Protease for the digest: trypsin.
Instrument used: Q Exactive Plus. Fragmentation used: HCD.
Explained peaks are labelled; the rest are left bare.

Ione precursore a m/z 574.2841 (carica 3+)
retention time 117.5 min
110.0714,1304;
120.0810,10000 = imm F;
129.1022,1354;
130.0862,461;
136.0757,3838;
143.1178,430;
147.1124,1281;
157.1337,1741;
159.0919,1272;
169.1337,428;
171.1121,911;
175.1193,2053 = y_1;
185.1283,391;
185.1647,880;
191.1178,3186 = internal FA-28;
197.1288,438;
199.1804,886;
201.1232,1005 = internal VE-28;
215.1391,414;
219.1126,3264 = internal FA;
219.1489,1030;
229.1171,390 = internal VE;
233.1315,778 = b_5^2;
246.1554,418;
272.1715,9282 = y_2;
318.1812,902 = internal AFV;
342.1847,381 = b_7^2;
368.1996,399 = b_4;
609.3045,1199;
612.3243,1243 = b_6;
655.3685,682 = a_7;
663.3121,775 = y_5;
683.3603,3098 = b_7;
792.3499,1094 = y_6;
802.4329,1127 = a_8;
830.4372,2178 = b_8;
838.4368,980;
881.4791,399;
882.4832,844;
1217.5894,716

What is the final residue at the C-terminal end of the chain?
R, arginine.

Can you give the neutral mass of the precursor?
1719.830 Da, calculated as (m/z − 1.00728) × 3.

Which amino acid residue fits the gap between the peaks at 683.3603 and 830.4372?
Delta = 147.0769; match: phenylalanine (F) (residue mass 147.0684).

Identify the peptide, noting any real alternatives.
RGGPPFAFVEFEDPR - 99%

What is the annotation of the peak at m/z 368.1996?
That's b_4 at m/z 368.1996, in other words the first 4 residues (RGGP), charge 1+.